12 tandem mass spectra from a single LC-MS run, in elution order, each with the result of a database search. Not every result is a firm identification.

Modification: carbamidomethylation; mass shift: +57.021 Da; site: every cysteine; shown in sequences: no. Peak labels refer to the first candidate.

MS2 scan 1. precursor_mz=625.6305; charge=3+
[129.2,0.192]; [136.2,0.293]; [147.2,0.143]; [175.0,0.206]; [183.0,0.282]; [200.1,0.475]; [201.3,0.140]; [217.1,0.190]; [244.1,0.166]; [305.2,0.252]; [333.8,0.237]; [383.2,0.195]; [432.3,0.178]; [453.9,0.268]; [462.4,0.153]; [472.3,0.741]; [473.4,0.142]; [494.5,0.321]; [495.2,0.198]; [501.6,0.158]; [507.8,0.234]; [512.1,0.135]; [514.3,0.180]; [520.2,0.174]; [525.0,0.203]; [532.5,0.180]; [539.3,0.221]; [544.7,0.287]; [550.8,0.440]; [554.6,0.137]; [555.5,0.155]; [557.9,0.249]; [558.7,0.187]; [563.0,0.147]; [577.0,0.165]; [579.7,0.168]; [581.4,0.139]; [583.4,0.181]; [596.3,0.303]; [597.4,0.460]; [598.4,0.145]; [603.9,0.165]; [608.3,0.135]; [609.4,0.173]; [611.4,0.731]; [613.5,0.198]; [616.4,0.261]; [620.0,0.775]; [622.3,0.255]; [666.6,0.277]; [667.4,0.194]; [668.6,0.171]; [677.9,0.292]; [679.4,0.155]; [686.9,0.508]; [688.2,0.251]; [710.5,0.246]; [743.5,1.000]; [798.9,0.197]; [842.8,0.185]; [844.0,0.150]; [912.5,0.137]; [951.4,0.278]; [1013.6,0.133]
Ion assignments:
175.0 y1
244.1 b2
305.2 y5++
333.8 y6++
383.2 b7++
472.3 y4
473.4 y4 iso1
514.3 b4
520.2 y9++
596.3 b11-H2O++
609.4 y5
611.4 b5
620.0 parent-H2O+++
951.4 b9
Best hit: [Carbamyl]-AENRPGPADEEGHPTVR
Assignment confidence: medium

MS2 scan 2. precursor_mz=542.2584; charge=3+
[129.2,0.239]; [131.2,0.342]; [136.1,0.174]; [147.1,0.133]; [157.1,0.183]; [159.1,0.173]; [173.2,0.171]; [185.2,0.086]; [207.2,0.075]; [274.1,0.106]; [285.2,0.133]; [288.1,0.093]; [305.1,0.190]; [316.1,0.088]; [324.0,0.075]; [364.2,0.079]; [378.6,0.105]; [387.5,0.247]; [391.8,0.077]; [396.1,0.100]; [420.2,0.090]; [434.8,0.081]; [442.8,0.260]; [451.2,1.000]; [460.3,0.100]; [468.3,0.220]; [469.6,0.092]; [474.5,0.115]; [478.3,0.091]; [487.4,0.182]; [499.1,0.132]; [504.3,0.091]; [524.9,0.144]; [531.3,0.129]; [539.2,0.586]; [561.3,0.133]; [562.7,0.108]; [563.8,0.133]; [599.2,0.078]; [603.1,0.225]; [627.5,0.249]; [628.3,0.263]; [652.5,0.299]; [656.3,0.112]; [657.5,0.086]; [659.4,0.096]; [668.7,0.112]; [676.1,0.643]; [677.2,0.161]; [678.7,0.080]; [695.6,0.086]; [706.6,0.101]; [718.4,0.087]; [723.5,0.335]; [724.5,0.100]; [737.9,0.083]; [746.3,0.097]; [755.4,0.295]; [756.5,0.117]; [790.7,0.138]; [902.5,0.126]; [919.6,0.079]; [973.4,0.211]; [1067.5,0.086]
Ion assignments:
129.2 y1-H2O
136.1 Imm-Y
147.1 y1
173.2 b2
274.1 b3
305.1 y3
442.8 b8-H2O++
468.3 y4
487.4 b9++
504.3 y14+++
539.2 y5
603.1 y11++
628.3 b6-NH3
652.5 y6
676.1 y12++
723.5 y7
724.5 y7 iso1
755.4 y14++
902.5 b8
973.4 b9
1067.5 y10
Best hit: N[Deamidated]GTFHSEQAIAYGTK
Assignment confidence: high
Bonds covered: 11 of 14 | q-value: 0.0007 | Taxon: Methylorubrum extorquens

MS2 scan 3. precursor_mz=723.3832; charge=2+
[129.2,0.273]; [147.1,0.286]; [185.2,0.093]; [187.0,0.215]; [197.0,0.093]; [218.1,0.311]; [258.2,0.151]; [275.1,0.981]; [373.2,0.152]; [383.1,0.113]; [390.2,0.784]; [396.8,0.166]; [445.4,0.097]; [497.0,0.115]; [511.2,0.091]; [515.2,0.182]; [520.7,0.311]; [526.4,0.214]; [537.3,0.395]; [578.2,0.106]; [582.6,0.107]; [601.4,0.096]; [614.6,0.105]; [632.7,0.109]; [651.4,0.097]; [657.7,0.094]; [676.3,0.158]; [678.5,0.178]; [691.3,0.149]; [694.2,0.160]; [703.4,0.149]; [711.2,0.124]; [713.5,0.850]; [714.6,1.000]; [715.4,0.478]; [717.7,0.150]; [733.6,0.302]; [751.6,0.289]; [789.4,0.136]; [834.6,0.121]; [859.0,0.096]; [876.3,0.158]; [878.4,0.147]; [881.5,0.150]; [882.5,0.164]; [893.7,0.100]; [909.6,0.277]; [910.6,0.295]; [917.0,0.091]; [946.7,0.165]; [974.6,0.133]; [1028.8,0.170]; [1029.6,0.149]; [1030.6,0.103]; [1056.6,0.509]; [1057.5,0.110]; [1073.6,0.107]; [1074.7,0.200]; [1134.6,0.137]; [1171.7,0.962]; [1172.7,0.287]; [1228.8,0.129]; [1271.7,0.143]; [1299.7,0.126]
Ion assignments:
129.2 a1 or y1-H2O
147.1 y1
218.1 y2
258.2 y3-NH3
275.1 y3
390.2 y4
537.3 y5
713.5 b7
714.6 parent-H2O++
733.6 y7
834.6 y8
909.6 b9
1056.6 b10
1057.5 b10 iso1
1171.7 b11
1172.7 b11 iso1
1228.8 b12
1271.7 y13-H2O or a13
1299.7 b13
Best hit: RGVPMATPVFN[Deamidated]GAK
Assignment confidence: high
Bonds covered: 7 of 13 | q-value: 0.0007 | Taxon: Methylorubrum extorquens

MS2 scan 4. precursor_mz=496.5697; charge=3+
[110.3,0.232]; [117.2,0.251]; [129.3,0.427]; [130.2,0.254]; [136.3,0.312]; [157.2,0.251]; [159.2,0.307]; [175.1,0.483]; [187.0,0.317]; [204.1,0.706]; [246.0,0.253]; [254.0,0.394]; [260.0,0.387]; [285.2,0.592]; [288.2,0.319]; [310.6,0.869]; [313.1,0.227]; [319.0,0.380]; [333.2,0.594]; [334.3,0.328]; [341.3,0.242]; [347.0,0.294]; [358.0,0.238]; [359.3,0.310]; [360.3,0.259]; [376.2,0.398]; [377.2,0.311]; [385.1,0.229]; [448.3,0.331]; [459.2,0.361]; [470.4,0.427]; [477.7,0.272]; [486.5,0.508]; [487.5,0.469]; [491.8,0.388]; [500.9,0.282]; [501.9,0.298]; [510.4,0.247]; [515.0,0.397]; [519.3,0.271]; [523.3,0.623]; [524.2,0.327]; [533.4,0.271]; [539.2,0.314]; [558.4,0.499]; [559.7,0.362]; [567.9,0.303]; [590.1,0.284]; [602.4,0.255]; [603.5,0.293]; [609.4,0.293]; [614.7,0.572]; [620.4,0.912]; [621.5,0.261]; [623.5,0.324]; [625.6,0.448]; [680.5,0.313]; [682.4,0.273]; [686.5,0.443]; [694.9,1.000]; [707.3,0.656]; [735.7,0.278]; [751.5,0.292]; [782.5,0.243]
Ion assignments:
204.1 y2
260.0 b2
313.1 b5++
376.2 y4
500.9 y10++
523.3 y5
558.4 y11++
614.7 y12++
620.4 y6
621.5 y6 iso1
682.4 b6
694.9 y13++
707.3 y7
Best hit: VCLDHGVSPFGN[Deamidated]GK
Assignment confidence: high
Bonds covered: 11 of 13 | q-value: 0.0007

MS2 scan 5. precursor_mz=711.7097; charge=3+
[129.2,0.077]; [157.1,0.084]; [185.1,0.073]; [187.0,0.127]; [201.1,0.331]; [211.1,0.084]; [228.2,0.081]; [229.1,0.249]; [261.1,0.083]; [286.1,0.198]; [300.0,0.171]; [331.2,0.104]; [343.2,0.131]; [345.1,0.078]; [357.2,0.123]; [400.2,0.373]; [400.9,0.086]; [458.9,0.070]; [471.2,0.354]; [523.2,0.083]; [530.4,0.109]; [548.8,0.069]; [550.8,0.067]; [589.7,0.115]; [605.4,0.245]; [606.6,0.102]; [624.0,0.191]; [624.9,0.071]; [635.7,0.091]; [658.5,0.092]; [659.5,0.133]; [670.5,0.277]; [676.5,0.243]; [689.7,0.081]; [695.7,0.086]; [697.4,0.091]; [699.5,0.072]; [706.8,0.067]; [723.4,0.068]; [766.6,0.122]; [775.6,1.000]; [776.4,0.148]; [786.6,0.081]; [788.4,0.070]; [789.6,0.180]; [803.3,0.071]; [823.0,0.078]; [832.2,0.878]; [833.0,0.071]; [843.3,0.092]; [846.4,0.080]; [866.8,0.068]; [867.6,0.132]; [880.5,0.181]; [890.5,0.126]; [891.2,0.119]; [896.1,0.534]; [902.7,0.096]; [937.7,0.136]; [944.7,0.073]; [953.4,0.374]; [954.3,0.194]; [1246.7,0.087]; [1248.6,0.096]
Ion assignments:
129.2 y1-H2O
228.2 b2
331.2 y3
343.2 b3
400.2 b4
471.2 b5
624.0 y11++
659.5 y12++
670.5 y6
697.4 b7-H2O
723.4 b14-H2O++
766.6 y14-H2O++
775.6 y14++
788.4 a8
823.0 y15-H2O++
832.2 y15++
867.6 y16++
896.1 y17++
944.7 y18-H2O++
953.4 y18++
1246.7 y11
Best hit: [Carbamyl]-ALDGAIMTAPAHRDPELLAK
Assignment confidence: low

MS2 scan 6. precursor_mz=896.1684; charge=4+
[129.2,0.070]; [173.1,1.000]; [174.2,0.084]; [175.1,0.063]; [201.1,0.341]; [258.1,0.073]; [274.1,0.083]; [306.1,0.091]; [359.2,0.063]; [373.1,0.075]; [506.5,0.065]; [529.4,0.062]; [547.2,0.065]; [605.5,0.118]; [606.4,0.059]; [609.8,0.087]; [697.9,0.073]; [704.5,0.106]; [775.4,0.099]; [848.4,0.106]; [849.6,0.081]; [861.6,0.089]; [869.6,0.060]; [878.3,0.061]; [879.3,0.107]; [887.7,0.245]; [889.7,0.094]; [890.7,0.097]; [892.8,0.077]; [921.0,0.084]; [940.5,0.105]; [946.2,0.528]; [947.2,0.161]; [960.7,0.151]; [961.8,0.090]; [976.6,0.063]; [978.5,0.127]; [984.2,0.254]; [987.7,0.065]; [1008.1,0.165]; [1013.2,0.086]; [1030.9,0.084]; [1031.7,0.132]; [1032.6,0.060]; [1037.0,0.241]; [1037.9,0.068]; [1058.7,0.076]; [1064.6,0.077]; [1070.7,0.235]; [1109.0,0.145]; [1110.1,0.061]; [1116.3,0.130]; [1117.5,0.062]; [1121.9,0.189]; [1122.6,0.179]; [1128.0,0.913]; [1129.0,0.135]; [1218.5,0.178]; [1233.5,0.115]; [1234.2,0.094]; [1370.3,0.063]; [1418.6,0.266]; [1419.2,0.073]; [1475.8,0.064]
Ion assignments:
173.1 a2
201.1 b2
258.1 b3
359.2 y3
373.1 b4
506.5 y4
605.5 y5
606.4 y5 iso1
704.5 y6
775.4 y7
889.7 y8
946.2 y25+++
960.7 y9
961.8 y9 iso1
984.2 y26+++
1013.2 y18++
1031.7 y10
1032.6 y10 iso1
1128.0 y31+++
1218.5 b22++
1233.5 y22++
1418.6 y25++
Best hit: TVGDTSANPCIMTHAYEDKDDNNAANAVVFALR isolated at M+1
Assignment confidence: fairly high
Other contenders: TVGDTSANPCIMTHAYEDKDDNN[Deamidated]AANAVVFALR [very low]
Deamidation and a 13C precursor both add about 1 Da.
Bonds covered: 16 of 32 | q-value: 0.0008

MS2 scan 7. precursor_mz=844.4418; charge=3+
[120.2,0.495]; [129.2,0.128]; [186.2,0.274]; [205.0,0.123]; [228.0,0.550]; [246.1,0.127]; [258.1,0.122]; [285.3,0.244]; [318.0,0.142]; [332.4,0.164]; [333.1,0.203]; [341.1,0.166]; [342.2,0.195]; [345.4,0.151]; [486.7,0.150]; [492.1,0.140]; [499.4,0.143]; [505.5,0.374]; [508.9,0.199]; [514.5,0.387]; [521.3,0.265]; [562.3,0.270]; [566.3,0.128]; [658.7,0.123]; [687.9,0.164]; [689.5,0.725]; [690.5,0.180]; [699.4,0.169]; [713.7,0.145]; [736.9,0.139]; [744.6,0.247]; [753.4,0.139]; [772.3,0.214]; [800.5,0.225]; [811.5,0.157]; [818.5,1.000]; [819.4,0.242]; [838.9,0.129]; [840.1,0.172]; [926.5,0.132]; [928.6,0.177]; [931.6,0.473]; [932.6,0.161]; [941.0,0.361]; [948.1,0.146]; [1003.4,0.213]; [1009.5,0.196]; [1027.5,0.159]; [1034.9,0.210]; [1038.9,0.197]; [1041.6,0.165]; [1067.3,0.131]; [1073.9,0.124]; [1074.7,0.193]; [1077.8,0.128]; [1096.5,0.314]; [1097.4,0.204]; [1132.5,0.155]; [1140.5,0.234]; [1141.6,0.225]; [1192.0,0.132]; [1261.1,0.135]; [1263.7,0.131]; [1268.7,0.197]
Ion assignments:
120.2 Imm-F
129.2 y1-H2O
228.0 b2 or y2-H2O
246.1 y2
341.1 b3
345.4 y3
514.5 b9++
689.5 y7
690.5 y7 iso1
699.4 b12-H2O++
736.9 b13++
753.4 y14++
811.5 b7
818.5 y8
819.4 y8 iso1
926.5 b8
931.6 y9
932.6 y9 iso1
1003.4 y18++
1009.5 b9-H2O
1027.5 b9
1038.9 y19++
1041.6 y10-H2O
1096.5 y20++
1140.5 b10
1263.7 y12
1268.7 b11
Best hit: [Carbamyl]-AILDAQRDTIQFGQIEGATDVVK
Assignment confidence: medium

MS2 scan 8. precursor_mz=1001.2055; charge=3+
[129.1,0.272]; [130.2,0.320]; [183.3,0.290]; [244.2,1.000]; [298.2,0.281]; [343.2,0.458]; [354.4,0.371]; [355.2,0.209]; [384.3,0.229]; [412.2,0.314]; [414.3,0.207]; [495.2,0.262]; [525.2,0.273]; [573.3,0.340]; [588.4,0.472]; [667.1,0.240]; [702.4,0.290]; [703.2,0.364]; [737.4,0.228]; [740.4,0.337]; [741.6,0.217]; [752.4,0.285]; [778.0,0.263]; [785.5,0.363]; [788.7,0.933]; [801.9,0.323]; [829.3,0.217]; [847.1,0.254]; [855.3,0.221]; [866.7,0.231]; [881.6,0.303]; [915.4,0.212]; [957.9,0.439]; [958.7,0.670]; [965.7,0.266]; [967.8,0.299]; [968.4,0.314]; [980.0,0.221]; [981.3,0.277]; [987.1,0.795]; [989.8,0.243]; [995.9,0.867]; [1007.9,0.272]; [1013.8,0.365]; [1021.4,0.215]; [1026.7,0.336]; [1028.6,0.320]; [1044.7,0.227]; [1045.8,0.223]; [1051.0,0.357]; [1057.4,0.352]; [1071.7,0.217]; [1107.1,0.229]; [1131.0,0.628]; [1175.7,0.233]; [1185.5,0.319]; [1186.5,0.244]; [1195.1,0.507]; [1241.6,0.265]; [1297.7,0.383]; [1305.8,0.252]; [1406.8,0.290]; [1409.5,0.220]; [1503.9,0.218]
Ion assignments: -
Best hit: no reliable match

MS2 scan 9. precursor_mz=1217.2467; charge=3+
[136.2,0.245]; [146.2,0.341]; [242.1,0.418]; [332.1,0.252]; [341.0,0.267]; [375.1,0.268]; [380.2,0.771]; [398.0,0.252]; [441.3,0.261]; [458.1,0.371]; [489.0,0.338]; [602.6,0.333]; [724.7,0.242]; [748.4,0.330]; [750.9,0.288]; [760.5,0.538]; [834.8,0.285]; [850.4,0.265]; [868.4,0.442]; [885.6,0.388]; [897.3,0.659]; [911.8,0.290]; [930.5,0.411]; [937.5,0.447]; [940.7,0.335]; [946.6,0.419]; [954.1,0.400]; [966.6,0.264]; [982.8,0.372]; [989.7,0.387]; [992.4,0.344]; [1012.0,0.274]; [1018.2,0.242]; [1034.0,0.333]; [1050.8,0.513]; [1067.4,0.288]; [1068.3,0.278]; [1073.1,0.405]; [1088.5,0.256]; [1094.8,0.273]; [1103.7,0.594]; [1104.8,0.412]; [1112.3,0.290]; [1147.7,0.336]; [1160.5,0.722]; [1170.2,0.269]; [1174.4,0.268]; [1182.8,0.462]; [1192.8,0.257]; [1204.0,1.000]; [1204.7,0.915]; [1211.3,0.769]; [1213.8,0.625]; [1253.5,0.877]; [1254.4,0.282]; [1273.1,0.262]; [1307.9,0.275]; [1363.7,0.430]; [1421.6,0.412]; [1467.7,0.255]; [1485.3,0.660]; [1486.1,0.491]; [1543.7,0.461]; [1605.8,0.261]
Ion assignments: -
Best hit: unidentified

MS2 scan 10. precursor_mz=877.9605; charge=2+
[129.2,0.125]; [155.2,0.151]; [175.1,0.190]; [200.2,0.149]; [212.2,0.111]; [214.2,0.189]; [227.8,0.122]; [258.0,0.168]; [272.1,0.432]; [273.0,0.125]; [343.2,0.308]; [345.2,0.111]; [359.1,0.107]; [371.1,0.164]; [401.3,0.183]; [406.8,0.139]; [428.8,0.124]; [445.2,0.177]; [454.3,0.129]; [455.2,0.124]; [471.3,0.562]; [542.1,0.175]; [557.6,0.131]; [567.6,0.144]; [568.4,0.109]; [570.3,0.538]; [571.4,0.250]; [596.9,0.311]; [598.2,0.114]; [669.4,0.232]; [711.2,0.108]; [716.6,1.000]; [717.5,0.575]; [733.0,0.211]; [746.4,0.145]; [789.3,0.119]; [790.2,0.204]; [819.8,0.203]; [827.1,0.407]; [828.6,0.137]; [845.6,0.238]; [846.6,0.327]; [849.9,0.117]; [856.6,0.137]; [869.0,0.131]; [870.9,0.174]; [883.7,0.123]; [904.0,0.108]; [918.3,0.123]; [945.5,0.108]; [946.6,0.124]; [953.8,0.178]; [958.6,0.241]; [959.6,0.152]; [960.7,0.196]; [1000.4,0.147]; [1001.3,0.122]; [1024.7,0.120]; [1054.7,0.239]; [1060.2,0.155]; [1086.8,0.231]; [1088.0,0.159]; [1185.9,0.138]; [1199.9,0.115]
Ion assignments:
175.1 y1
214.2 b2
272.1 y2
343.2 b3
401.3 y3
454.3 b4-NH3
471.3 b4
570.3 b5
571.4 b5 iso1
669.4 b6
716.6 y6
717.5 y6 iso1
845.6 y7
869.0 parent-H2O++
958.6 y8
959.6 y8 iso1
Best hit: [Carbamyl]-GLEQVVQLEPAFEPR
Assignment confidence: fairly high
Bonds covered: 11 of 14 | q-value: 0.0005

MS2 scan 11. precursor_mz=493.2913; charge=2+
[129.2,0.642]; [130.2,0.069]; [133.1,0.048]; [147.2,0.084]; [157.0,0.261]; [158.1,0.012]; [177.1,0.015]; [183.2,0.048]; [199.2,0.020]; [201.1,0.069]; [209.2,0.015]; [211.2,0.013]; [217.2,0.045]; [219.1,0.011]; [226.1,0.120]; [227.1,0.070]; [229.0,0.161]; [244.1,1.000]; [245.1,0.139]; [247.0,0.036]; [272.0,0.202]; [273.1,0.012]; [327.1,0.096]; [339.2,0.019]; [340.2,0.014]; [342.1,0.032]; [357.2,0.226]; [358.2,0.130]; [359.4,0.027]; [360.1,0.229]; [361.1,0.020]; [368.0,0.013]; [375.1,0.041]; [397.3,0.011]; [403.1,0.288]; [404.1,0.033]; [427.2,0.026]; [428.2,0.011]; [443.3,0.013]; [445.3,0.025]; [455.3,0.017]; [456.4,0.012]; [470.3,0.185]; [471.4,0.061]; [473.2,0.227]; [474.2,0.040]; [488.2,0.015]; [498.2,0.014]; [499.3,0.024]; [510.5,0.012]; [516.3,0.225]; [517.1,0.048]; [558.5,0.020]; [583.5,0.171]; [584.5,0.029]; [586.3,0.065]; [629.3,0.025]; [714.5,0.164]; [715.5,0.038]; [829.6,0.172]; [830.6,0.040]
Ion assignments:
129.2 a1
147.2 y1
157.0 b1
226.1 y2-H2O
244.1 y2 or a2
272.0 b2
357.2 y3
375.1 a3
403.1 b3
404.1 b3 iso1
470.3 y4
471.4 y4 iso1
516.3 b4
517.1 b4 iso1
583.5 y5
584.5 y5 iso1
629.3 b5
714.5 y6
715.5 y6 iso1
829.6 y7
830.6 y7 iso1
Best hit: [Carbamyl]-LDMILIPK
Assignment confidence: fairly high
Bonds covered: 6 of 7 | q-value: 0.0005 | Taxon: Methylorubrum extorquens

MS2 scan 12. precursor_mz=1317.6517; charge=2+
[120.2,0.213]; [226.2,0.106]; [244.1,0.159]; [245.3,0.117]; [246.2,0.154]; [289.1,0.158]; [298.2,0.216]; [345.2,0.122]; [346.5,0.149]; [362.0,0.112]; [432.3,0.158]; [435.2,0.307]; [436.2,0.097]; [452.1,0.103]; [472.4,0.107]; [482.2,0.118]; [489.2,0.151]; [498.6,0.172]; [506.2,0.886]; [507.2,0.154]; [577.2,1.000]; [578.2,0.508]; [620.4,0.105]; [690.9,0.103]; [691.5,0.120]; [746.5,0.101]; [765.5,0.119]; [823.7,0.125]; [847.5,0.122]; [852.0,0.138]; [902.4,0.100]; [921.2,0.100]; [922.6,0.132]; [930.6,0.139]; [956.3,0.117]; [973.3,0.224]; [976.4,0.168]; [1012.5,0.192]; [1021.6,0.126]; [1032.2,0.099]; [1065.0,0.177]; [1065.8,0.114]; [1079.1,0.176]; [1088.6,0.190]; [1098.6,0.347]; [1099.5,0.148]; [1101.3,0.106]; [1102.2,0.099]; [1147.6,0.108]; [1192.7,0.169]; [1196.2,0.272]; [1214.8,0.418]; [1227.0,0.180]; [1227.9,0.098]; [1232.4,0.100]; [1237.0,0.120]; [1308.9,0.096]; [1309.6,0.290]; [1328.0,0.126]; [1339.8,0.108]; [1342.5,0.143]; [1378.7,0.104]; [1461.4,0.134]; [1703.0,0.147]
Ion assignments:
120.2 Imm-F
246.2 y2
345.2 y3
432.3 y4
435.2 b3
436.2 b3 iso1
489.2 y5
506.2 b4
507.2 b4 iso1
577.2 b5
578.2 b5 iso1
852.0 y15++
973.3 y17++
1098.6 y10
1099.5 y10 iso1
1308.9 parent-H2O++
1339.8 y12
1703.0 y15
Best hit: [Carbamyl]-EDFAALLEESFLQHEITEGSVVK
Assignment confidence: fairly high
Bonds covered: 11 of 22 | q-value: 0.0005 | Taxon: Methylorubrum extorquens

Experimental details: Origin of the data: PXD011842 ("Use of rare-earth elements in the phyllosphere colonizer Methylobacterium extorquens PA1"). Sample source (organism): Methylorubrum extorquens PA1. The protein sample was treated with trypsin for digestion. MS2 spectra: HCD, acquired on Orbitrap Fusion. Low-resolution MS/MS; allow 0.5 m/z on fragment masses.